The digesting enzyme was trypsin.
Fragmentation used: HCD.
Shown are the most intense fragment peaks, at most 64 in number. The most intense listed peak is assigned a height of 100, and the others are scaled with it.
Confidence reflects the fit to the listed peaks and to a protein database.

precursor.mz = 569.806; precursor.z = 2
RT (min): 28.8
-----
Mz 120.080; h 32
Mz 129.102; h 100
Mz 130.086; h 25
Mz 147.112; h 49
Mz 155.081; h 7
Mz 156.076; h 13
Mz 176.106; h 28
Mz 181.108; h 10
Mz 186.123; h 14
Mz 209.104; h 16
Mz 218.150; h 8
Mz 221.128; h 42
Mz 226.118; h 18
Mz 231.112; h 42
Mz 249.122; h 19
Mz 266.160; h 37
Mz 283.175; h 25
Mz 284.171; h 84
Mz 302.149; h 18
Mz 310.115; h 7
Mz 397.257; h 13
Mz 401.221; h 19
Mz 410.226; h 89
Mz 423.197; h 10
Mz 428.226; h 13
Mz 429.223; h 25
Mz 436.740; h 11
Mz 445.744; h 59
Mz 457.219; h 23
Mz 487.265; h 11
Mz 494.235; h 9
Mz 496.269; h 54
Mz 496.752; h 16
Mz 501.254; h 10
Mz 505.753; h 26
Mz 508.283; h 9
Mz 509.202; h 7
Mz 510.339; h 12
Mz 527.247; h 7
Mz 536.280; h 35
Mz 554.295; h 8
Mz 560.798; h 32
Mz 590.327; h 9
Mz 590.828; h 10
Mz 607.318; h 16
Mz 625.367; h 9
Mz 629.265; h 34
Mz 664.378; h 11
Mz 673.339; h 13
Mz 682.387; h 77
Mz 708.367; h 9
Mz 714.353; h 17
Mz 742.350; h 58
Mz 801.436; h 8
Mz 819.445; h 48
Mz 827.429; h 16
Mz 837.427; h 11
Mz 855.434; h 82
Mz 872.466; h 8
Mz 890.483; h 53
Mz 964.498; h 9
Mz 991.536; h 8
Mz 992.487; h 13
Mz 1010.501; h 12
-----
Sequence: FTAHGDIIHK (almost certain, 99%)
Elemental formula: C52H79N15O14
Calculated monoisotopic mass: 1137.5931 Da
Explained intensity: 80%
Backbone bonds with an ion: 9 of 9
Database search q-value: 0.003
Neutral mass: 1137.597 Da
Interpreted peaks:
147.112,y1
284.171,y2
397.257,y3
510.339,y4
625.367,y5
682.387,y6
819.445,y7
410.226,y7^2
890.483,y8
445.744,y8^2
991.536,y9
496.269,y9^2
249.122,b2
457.219,b4
629.265,b6
742.350,b7
855.434,b8
992.487,b9
496.752,b9^2
129.102,y1-H2O
130.086,y1-NH3
266.160,y2-H2O
664.378,y6-H2O
801.436,y7-H2O
401.221,y7-H2O^2
872.466,y8-H2O
436.740,y8-H2O^2
487.265,y9-H2O^2
231.112,b2-H2O
302.149,b3-H2O
837.427,b8-H2O
221.128,a2
429.223,a4
714.353,a7
964.498,a9
560.798,prec-H2O^2
181.108,int AH-CO
209.104,int AH
310.115,int HGD
423.197,int HGDI
120.080,F immonium